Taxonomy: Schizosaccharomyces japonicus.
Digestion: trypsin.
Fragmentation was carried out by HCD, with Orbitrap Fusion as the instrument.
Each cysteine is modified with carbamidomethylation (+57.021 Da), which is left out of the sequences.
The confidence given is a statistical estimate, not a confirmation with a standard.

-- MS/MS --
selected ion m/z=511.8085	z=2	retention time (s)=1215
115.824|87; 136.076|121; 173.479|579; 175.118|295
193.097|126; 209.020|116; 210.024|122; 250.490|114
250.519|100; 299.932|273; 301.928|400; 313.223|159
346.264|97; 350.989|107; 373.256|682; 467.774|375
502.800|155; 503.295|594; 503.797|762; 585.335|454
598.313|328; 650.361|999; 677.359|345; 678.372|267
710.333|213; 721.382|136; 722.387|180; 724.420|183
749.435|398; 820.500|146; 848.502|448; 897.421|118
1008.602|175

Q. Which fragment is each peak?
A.
- 175.12: y1
- 373.26: y3
- 467.77: y8-NH3 2+
- 502.80: prec-H2O 2+
- 503.30: prec-NH3 2+
- 585.34: y5
- 650.36: b6
- 749.44: b7
- 820.50: a8
- 848.50: b8

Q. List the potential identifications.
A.
* APIRPDVVR, probability 0.95

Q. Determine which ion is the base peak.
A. The signal at m/z 650.361 is annotated b6: the first 6 residues (APIRPD), charge 1+.

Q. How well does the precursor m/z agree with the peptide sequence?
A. The calculated value is m/z 511.8089, and the resulting error is -0.8 ppm.

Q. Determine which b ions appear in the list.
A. b6, b7 and b8.